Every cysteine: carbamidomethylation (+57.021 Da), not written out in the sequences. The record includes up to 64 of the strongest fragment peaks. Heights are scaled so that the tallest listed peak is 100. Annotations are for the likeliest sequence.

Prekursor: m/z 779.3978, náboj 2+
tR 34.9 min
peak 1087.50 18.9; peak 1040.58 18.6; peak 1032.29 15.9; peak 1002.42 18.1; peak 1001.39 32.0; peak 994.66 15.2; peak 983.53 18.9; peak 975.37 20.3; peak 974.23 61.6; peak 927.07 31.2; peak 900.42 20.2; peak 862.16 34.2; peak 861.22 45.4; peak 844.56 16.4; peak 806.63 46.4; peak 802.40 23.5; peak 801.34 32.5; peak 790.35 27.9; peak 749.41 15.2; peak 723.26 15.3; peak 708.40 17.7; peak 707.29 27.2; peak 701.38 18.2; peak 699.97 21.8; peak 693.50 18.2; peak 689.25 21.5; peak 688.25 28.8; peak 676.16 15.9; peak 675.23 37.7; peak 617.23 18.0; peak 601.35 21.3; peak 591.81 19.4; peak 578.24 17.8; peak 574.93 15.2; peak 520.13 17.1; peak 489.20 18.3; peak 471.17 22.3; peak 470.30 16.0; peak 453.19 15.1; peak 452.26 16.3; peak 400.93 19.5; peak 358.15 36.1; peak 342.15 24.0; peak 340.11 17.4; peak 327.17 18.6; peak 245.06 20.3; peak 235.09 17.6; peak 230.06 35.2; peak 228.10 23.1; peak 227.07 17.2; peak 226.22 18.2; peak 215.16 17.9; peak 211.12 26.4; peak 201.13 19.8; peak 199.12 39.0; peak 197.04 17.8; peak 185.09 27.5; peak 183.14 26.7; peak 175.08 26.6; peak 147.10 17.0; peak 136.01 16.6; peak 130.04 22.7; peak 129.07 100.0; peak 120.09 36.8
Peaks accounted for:
m/z 175.08: y1 +R
m/z 489.20: y4 +ANE
m/z 675.23: y5 +W
m/z 790.35: y6 +D
m/z 861.22: y7 +A
m/z 974.23: y8 +L
m/z 1087.50: y9 +L
m/z 227.07: b2 +LL
m/z 342.15: b3 +D
m/z 471.17: b4 +E
m/z 199.12: a2
m/z 676.16: y5+i
m/z 975.37: y8+i
First choice: LLDELLADWANER
Match probability: 99%
Alternatives: -
Molecular formula: C69H108N18O23 | Calculated monoisotopic mass: 1556.7835 Da | Error: -1.6 ppm | Matched intensity: 24% | Bond coverage: 9 of 12 | Precursor neutral mass: 1556.781 Da

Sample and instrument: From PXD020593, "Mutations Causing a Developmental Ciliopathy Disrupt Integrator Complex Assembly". The study covers Drosophila melanogaster and Homo sapiens. Conditions of this sample: strain: S2. Enzyme used for proteolysis: trypsin. Note that the instrument was Orbitrap Fusion. Expect fragment mass errors of up to 0.5 m/z.